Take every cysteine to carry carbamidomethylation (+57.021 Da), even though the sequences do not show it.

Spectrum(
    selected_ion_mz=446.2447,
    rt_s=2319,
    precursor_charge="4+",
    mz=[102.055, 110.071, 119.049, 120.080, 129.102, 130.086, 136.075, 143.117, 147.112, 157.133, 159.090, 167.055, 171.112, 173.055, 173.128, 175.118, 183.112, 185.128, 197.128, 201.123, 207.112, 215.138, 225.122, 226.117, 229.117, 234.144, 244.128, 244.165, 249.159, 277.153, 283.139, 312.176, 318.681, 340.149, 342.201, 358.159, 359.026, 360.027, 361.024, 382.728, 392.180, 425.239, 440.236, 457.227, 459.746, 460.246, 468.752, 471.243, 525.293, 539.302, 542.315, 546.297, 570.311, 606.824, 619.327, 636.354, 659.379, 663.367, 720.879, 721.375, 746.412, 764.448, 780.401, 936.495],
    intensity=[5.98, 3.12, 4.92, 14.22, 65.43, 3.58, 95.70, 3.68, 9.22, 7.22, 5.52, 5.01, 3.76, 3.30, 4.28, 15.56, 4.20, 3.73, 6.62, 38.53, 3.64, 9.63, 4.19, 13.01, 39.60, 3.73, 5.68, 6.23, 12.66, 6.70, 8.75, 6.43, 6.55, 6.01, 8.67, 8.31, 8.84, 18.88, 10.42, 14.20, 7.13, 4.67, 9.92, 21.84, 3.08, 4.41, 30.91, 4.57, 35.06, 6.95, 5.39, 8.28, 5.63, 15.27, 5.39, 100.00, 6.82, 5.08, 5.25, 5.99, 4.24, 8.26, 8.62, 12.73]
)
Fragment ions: y1 +R 175.118, y2 +H 312.176, y3 +Q 440.236, y4 +V 539.302, y5 +P 636.354, y5^2 318.681, y6 +K 764.448, y6^2 382.728, y8 +GD 936.495, y8^2 468.752, y9^2 +L 525.293, y10^2 +Y 606.824, y11^2 +I 663.367, y12^2 +D 720.879, b2 +VE 229.117, b3 +L 342.201, b4 +D 457.227, b5 +I 570.311, y5-NH3 619.327, y8-H2O^2 459.746, a2 201.123, a5 542.315, int LG-CO 143.117, int LG 171.112, int GD 173.055, int PV 197.128, int DK 244.128, int IY-CO 249.159, int IY 277.153, int ELD-H2O 340.149, int ELD 358.159, int DIY 392.180, int ELDI 471.243, immonium E 102.055, immonium H 110.071, immonium Y 136.075, y12^2 M+1 721.375
Candidate peptides:
  VELDIYLGDKPVQHR (99%)
Modifications: none
Molecular formula: C80H128N22O24
Monoisotopic mass: 1780.9472 Da
Error: +1.4 ppm
Intensity explained: 70%
Cleavages seen: 12 of 14
Source protein: Gelsolin-like protein 1 (LOC116300248, A0A6P8IA26)
Precursor neutral mass: 1780.950 Da
Cleavage: one end was not made by the enzyme

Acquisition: Derived from Actinia fragacea. Sample conditions: extract: SDT buffer protein extract, trypsin digest. Cleavage enzyme: trypsin. MS used: Q Exactive HF.